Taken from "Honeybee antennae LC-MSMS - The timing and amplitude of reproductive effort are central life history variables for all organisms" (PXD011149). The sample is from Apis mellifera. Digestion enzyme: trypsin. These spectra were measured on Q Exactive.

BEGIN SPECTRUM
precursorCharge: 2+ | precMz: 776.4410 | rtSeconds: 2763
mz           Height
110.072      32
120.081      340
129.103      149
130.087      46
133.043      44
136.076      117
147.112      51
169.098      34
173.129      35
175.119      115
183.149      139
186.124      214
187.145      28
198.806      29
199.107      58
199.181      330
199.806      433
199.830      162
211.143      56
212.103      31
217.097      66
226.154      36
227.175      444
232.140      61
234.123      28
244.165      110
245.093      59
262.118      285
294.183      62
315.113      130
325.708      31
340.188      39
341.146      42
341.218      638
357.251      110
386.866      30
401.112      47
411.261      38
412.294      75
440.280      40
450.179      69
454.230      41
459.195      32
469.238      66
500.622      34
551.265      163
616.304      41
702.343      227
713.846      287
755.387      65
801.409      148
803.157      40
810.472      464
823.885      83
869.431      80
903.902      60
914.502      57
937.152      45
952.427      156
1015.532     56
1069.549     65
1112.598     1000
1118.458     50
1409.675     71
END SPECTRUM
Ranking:
1. LLNVPTIVSEQNPK (0.99)
Mods: none | Chemical formula: C69H118N18O22 | Calculated monoisotopic mass: 1550.8668 Da | Mass error: +0.4 ppm | Explained intensity: 43%
Peaks accounted for:
- y1 +K, 147.112
- y2 +P, 244.165
- y6, 702.343
- y7 +V, 801.409
- y8 +I, 914.502
- y9 +T, 1015.532
- y10 +P, 1112.598
- b2 +LL, 227.175
- b3 +N, 341.218
- b4 +V, 440.280
- y1-H2O, 129.103
- y1-NH3, 130.087
- y2-H2O, 226.154
- y4-NH3, 469.238
- a2, 199.181
- a4, 412.294
- int. VPTI, 411.261